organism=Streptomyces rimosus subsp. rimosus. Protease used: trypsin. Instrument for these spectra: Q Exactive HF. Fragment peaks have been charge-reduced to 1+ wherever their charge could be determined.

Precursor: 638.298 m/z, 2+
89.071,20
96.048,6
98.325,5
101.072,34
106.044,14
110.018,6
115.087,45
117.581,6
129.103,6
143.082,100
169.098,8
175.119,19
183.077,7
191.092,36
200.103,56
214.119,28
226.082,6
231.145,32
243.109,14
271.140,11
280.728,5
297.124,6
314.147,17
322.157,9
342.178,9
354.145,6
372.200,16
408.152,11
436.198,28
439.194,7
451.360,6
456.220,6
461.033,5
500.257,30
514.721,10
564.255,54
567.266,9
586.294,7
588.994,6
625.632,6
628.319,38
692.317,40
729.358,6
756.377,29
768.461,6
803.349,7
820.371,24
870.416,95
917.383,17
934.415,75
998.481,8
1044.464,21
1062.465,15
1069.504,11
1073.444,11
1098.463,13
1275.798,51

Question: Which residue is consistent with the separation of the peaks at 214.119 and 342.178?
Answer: Observed difference: 128.059. Matching residue: glutamine (Q). Residue mass: 128.059.

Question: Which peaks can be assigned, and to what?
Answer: Imm-Q = 101.07 | a2 = 115.09 | b2 = 143.08 | y1 = 175.12 | internal-AQ = 200.10 | b3 = 214.12 | internal-QN = 243.11 | internal-AAQ = 271.14 | internal-AQN = 314.15 | y2 = 322.16 | b4 = 342.18 | y3-CH4SO = 372.20 | y3 = 436.20 | b5-NH3 = 439.19 | b5 = 456.22 | y4-CH4SO = 500.26 | y4 = 564.26 | y9 2+ = 567.27 | y5-CH4SO = 628.32 | y5 = 692.32 | y6-CH4SO = 756.38 | y6-NH3 = 803.35 | y6 = 820.37 | y7-CH4SO = 870.42 | y7-NH3 = 917.38 | y7 = 934.42 | y8-CH4SO = 998.48 | y8 = 1062.47

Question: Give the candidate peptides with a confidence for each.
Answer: AAAQNQQQNM[Oxidation]R
P(correct): 0.99

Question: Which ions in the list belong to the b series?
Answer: b2, b3, b4 and b5.

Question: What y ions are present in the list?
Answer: y1, y2, y3, y4, y5, y6, y7, y8 and y9.

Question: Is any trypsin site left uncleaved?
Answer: Zero.

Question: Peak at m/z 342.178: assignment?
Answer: The peak at m/z 342.178 is the ion b4, which here means the first 4 residues (AAAQ), charge 1+.